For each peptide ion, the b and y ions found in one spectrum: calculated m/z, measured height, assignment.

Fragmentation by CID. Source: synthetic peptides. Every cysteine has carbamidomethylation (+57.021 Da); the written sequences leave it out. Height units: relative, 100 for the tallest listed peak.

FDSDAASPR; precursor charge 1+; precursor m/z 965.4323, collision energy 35
430.241 1 y(4)
501.278 68 y(5)
616.305 2 y(6)
694.268 2 b(7)
703.337 100 y(7)

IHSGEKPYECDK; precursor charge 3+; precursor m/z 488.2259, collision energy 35
251.150 35 b(2)
262.140 9 y(2)
338.182 4 b(3)
406.168 20 y(6)++
422.170 1 y(3)
456.732 1 b(8)++
470.216 6 y(7)++
521.254 1 b(9)++
524.246 4 b(5)
551.213 1 y(4)
563.248 15 y(9)++
606.764 100 y(10)++
652.341 5 b(6)
658.782 11 b(11)++
675.293 9 y(11)++
714.276 3 y(5)
811.329 9 y(6)

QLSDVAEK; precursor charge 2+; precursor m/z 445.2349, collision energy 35
147.113 13 y(1)
223.634 2 y(4)++
242.150 12 b(2)
276.155 26 y(2)
324.664 23 y(6)++
329.182 6 b(3)
347.193 100 y(3)
381.206 5 y(7)++
543.277 4 b(5)
561.288 19 y(5)
614.314 4 b(6)
648.320 66 y(6)
743.357 44 b(7)
761.404 13 y(7)

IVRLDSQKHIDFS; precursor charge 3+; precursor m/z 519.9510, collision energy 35
185.134 3 b(3)++
213.160 2 b(2)
253.118 18 y(2)
299.190 2 b(5)++
342.706 2 b(6)++
368.145 2 y(3)
369.261 2 b(3)
373.695 1 y(6)++
406.735 2 b(7)++
437.725 2 y(7)++
470.782 2 b(8)++
481.229 34 y(4)
482.345 21 b(4)
539.312 6 b(9)++
595.854 31 b(10)++
597.372 53 b(5)
618.288 4 y(5)
653.367 100 b(11)++
673.347 10 y(11)++
684.404 4 b(6)
722.881 5 y(12)++
726.902 91 b(12)++
746.383 5 y(6)
812.462 6 b(7)
940.557 5 b(8)

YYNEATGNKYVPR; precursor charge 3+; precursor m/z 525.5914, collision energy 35
175.119 1 y(1)
272.172 4 y(2)
327.134 11 b(2)
371.240 3 y(3)
417.235 4 y(7)++
441.177 2 b(3)
467.759 12 y(8)++
503.277 58 y(9)++
534.303 4 y(4)
567.799 17 y(10)++
570.219 2 b(4)
602.767 2 b(10)++
624.820 100 y(11)++
641.257 2 b(5)
652.301 1 b(11)++
662.398 3 y(5)
706.352 36 y(12)++

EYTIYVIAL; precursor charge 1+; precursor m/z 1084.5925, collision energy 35
394.161 2 b(3)
507.245 2 b(4)
578.355 2 y(5)
670.308 9 b(5)
691.439 1 y(6)
769.377 42 b(6)
882.461 80 b(7)
953.498 100 b(8)
955.550 2 y(8)

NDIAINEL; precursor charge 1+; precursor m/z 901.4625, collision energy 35
343.161 26 b(3)
375.187 5 y(3)
414.198 40 b(4)
488.271 17 y(4)
527.282 61 b(5)
559.309 22 y(5)
641.325 20 b(6)
672.393 10 y(6)
770.368 100 b(7)
787.420 2 y(7)

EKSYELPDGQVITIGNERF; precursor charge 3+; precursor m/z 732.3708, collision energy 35
322.187 3 y(2)
368.193 4 y(6)++
375.687 3 b(6)++
418.717 4 y(7)++
424.213 1 b(7)++
451.230 4 y(3)
475.259 9 y(8)++
481.727 2 b(8)++
508.240 5 b(4)
510.238 1 b(9)++
524.793 2 y(9)++
565.273 24 y(4)
574.267 7 b(10)++
588.822 4 y(10)++
617.333 5 y(11)++
622.294 100 y(5)
623.801 55 b(11)++
637.283 14 b(5)
674.846 5 y(12)++
680.343 37 b(12)++
723.373 31 y(13)++
750.367 28 b(6)
779.915 17 y(14)++
787.409 37 b(14)++
815.920 19 b(15)++
836.426 65 y(7)
844.436 2 y(15)++
847.420 2 b(7)
872.941 4 b(16)++
925.968 1 y(16)++
937.463 7 b(17)++
949.510 29 y(8)
962.447 3 b(8)
969.484 4 y(17)++
1015.513 18 b(18)++
1019.468 2 b(9)
1033.531 2 y(18)++
1048.579 5 y(9)
1147.527 5 b(10)
1233.659 1 y(11)
1246.595 8 b(11)
1359.679 3 b(12)

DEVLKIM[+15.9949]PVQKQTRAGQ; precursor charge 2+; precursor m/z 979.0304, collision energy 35
344.145 20 b(3)
431.236 3 y(4)
457.229 16 b(4)
458.752 2 y(8)++
471.752 1 b(8)++
532.284 6 y(5)
556.812 2 y(10)++
585.324 7 b(5)
630.330 2 y(11)++
660.342 13 y(6)
686.872 3 y(12)++
698.408 40 b(6)
713.392 2 b(12)++
750.919 23 y(13)++
763.916 2 b(13)++
788.437 15 y(7)
807.461 14 y(14)++
841.967 10 b(14)++
845.444 29 b(7)
856.996 28 y(15)++
877.485 8 b(15)++
905.996 45 b(16)++
916.496 13 y(8)
921.517 77 y(16)++
1015.564 3 y(9)
1041.565 3 b(9)
1112.617 100 y(10)
1169.623 3 b(10)
1259.652 49 y(11)
1297.718 4 b(11)
1372.737 29 y(12)
1425.777 2 b(12)
1500.832 5 y(13)
1526.825 1 b(13)

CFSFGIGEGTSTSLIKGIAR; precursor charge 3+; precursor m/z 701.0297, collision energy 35
308.106 9 b(2)
395.138 8 b(3)
416.262 7 y(4)
429.282 1 y(8)++
523.322 3 y(10)++
542.207 2 b(4)
544.357 5 y(5)
573.846 3 y(11)++
599.228 3 b(5)
602.356 19 y(12)++
657.441 6 y(6)
666.878 10 y(13)++
695.388 7 y(14)++
712.312 3 b(6)
751.930 15 y(15)++
769.334 3 b(7)
770.525 3 y(7)
780.441 55 y(16)++
853.975 37 y(17)++
857.557 4 y(8)
871.925 3 b(17)++
897.491 100 y(18)++
898.376 20 b(8)
958.604 3 y(9)
971.026 1 y(19)++
1045.636 2 y(10)

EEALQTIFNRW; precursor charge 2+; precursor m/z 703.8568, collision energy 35
205.097 2 y(1)
259.092 2 b(2)
330.130 6 b(3)
361.198 8 y(2)
443.214 5 b(4)
475.241 26 y(3)
482.754 2 y(7)++
539.296 3 y(8)++
571.272 7 b(5)
574.814 3 y(9)++
601.812 28 b(10)++
622.310 100 y(4)
639.336 8 y(10)++
672.320 7 b(6)
735.394 22 y(5)
785.404 11 b(7)
836.441 42 y(6)
932.472 5 b(8)
964.500 27 y(7)
1046.515 1 b(9)
1077.584 6 y(8)
1148.621 6 y(9)
1202.616 7 b(10)

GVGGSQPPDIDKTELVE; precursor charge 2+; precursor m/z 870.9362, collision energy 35
360.213 4 y(3)
486.231 13 b(6)
489.255 3 y(4)
583.283 3 b(7)
590.303 2 y(5)
626.812 2 b(13)++
628.324 7 y(11)++
680.336 2 b(8)
691.333 6 b(14)++
692.354 5 y(12)++
718.398 6 y(6)
735.870 2 y(13)++
747.875 36 b(15)++
764.380 7 y(14)++
792.891 18 y(15)++
795.363 9 b(9)
797.410 100 b(16)++
833.425 13 y(7)
842.425 7 y(16)++
908.447 10 b(10)
946.509 5 y(8)
1023.474 6 b(11)
1061.536 4 y(9)
1151.569 4 b(12)
1158.589 6 y(10)
1252.617 2 b(13)
1255.642 82 y(11)
1381.659 11 b(14)
1470.732 1 y(13)
1494.743 11 b(15)

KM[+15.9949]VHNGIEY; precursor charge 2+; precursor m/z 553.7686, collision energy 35
182.081 5 y(1)
311.124 5 y(2)
342.168 5 b(6)++
366.669 2 y(6)++
375.206 2 b(3)
398.710 13 b(7)++
424.208 1 y(3)
463.232 100 b(8)++
481.229 2 y(4)
489.721 1 y(8)++
512.265 11 b(4)
595.272 2 y(5)
626.308 5 b(5)
683.329 9 b(6)
732.331 11 y(6)
796.413 25 b(7)
831.400 2 y(7)
925.456 5 b(8)
978.435 6 y(8)

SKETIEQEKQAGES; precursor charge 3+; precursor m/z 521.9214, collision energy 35
216.134 1 b(2)
345.177 3 b(3)
408.709 4 b(7)++
438.707 3 y(8)++
446.225 1 b(4)
473.230 4 b(8)++
491.210 2 y(5)
503.228 5 y(9)++
537.277 1 b(9)++
559.309 4 b(5)
601.307 8 b(10)++
619.305 3 y(6)
636.825 10 b(11)++
665.336 14 b(12)++
674.815 2 y(12)++
688.351 3 b(6)
729.857 100 b(13)++
748.347 2 y(7)